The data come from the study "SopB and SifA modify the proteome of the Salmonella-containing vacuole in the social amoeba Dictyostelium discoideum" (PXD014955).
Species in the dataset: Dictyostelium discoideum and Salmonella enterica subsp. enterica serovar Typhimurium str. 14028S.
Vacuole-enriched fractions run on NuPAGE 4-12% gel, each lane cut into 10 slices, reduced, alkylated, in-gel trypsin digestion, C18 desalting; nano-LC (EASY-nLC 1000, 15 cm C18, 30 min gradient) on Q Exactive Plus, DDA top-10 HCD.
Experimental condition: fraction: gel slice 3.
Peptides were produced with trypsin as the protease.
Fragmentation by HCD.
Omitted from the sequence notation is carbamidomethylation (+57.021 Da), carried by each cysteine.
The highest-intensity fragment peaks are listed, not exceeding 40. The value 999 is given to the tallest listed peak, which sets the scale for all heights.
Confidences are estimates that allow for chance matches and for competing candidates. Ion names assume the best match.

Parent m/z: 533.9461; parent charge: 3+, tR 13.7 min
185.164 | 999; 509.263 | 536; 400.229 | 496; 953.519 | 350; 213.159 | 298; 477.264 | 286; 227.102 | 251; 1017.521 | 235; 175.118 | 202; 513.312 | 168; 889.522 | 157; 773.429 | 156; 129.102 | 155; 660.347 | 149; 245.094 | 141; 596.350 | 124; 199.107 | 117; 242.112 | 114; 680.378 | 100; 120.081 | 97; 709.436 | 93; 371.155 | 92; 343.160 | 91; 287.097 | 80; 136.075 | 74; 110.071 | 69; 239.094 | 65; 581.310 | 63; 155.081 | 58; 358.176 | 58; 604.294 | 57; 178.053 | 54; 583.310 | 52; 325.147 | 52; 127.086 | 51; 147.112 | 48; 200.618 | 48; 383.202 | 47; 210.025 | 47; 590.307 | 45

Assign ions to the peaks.
y1	175.12
y3	400.23
y3 2+	200.62
y4	513.31
y5	660.35
y6	773.43
y8	1017.52
y8 2+	509.26
b2	213.16
b6	583.31
y3-NH3	383.20
y5-CH4SO	596.35
y6-CH4SO	709.44
y8-CH4SO	953.52
y8-CH4SO 2+	477.26
a2	185.16
int(GP-CO)	127.09
int(GP)	155.08
int(PE-CO)	199.11
int(PE)	227.10
int(SGP)	242.11
int(PM[Oxidation])	245.09
int(PM[Oxidation]I)	358.18
int(SGPE)	371.16

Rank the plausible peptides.
LVSGPEPM[Oxidation]IM[Oxidation]IPQR
Estimated confidence: 0.99

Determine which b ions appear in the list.
b2 and b6.

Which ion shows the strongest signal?
The ion at m/z 185.164 is a2, corresponding to the first 2 residues (LV), charge 1+, minus CO.

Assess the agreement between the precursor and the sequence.
The calculated m/z equals 533.9460; accordingly, the error equals +0.3 ppm.

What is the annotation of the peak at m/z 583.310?
m/z 583.310: b6, the first 6 residues (LVSGPE), charge 1+.